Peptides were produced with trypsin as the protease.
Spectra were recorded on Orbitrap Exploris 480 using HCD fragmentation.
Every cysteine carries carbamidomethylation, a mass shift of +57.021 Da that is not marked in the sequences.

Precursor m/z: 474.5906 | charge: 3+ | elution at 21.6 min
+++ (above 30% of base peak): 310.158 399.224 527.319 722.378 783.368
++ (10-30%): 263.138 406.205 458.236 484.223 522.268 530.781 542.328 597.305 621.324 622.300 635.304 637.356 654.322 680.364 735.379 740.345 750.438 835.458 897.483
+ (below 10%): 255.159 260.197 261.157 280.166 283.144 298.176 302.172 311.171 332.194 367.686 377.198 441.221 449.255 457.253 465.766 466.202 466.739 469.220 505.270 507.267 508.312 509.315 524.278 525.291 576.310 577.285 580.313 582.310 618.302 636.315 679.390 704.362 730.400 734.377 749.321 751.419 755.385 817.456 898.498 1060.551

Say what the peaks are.
y2	261.157
y3	332.194
y5	542.328
y6	679.390
y7	750.438
y8	897.483
y8++	449.255
y9	1060.551
y9++	530.781
y10++	580.313
b2	263.138
y9-NH3++	522.268
b4-H2O	507.267
b5-H2O	654.322

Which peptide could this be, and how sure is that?
VYVYFAHPIANK
P(correct): 99%

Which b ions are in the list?
b2.

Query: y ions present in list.
y2, y3, y5, y6, y7, y8, y9 and y10.

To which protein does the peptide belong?
Lipoprotein (MXAN_0522, Q1DEY2), residues 411 to 422.

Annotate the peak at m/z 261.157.
The annotation at m/z 261.157 is y2, which stands for the last 2 residues (NK), charge 1+.